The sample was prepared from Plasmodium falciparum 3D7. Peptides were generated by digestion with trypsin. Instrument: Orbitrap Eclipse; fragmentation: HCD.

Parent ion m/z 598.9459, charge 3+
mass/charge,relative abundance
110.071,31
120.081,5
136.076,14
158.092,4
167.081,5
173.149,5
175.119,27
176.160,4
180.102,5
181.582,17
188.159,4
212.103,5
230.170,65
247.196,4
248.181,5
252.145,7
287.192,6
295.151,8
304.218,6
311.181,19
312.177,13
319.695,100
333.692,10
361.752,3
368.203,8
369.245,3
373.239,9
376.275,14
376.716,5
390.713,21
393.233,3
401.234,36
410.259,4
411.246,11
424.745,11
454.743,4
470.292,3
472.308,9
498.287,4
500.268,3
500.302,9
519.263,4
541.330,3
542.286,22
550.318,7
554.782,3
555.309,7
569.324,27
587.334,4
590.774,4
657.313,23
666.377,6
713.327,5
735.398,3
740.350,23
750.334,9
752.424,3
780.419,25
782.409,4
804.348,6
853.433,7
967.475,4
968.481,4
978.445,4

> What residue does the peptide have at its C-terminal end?
R (arginine).

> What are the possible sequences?
(tmt)-GNVS(ph)PNIM(ox)DMVHR
Match confidence: 0.99

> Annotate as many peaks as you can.
immonium H 110.071; y1-NH3 158.092; y1 175.119; tag ion 230.170; b1 287.192; y2-NH3 295.151; y2 312.177; a2 373.239; y3-H2O 393.233; b2 401.234; y3 411.246; a3 472.308; b3 500.302; y4 542.286; b4-H3PO4 569.324; y5 657.313; b5-H3PO4 666.377; y6-CH4SO 740.350; b6-H3PO4 780.419; y6 804.348; y7-CH4SO 853.433; y8-CH4SO 967.475; y8-CH4SO isotope 968.481